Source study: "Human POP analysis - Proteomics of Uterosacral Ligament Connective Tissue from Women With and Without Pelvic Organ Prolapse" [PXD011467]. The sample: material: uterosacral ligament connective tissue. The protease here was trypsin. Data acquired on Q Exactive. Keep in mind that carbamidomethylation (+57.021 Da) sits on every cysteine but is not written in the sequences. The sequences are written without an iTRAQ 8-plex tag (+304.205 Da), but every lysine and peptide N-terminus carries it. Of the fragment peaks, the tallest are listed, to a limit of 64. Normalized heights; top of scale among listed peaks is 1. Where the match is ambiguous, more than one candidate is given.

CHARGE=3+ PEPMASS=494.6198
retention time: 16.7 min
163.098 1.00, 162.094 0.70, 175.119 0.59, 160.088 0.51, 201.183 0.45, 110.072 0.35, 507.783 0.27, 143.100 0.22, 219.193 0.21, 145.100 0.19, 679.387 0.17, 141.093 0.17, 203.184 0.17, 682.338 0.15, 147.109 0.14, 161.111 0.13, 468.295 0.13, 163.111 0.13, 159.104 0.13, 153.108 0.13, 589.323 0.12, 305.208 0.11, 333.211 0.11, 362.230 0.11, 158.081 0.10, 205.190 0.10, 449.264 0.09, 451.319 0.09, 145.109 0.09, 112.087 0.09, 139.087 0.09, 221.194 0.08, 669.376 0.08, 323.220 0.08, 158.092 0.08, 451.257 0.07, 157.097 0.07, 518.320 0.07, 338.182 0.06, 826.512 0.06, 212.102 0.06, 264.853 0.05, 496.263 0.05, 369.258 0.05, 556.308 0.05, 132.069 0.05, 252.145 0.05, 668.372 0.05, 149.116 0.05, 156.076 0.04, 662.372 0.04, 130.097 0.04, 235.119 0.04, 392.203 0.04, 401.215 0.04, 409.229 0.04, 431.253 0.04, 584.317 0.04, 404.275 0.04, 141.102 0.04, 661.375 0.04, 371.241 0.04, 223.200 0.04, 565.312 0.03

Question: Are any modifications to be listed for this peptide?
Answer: Negative.

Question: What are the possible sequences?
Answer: GSPTRPNPPVR, 99%

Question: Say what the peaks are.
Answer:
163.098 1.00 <none>, 162.094 0.70 <none>, 175.119 0.59 <y1>, 160.088 0.51 <none>, 201.183 0.45 <none>, 110.072 0.35 <none>, 507.783 0.27 <b7(2+)>, 143.100 0.22 <none>, 219.193 0.21 <none>, 145.100 0.19 <none>, 679.387 0.17 <y6>, 141.093 0.17 <none>, 203.184 0.17 <none>, 682.338 0.15 <none>, 147.109 0.14 <none>, 161.111 0.13 <none>, 468.295 0.13 <y4>, 163.111 0.13 <none>, 159.104 0.13 <none>, 153.108 0.13 <none>, 589.323 0.12 <none>, 305.208 0.11 <none>, 333.211 0.11 <none>, 362.230 0.11 <b1>, 158.081 0.10 <none>, 205.190 0.10 <none>, 449.264 0.09 <b2>, 451.319 0.09 <none>, 145.109 0.09 <none>, 112.087 0.09 <imm R-17>, 139.087 0.09 <none>, 221.194 0.08 <none>, 669.376 0.08 <none>, 323.220 0.08 <none>, 158.092 0.08 <y1-17>, 451.257 0.07 <none>, 157.097 0.07 <none>, 518.320 0.07 <a3>, 338.182 0.06 <none>, 826.512 0.06 <none>, 212.102 0.06 <none>, 264.853 0.05 <none>, 496.263 0.05 <none>, 369.258 0.05 <none>, 556.308 0.05 <b8(2+)>, 132.069 0.05 <none>, 252.145 0.05 <none>, 668.372 0.05 <none>, 149.116 0.05 <none>, 156.076 0.04 <none>, 662.372 0.04 <y6-17>, 130.097 0.04 <none>, 235.119 0.04 <none>, 392.203 0.04 <none>, 401.215 0.04 <none>, 409.229 0.04 <none>, 431.253 0.04 <b2-18>, 584.317 0.04 <none>, 404.275 0.04 <none>, 141.102 0.04 <none>, 661.375 0.04 <none>, 371.241 0.04 <y3>, 223.200 0.04 <none>, 565.312 0.03 <y5-17>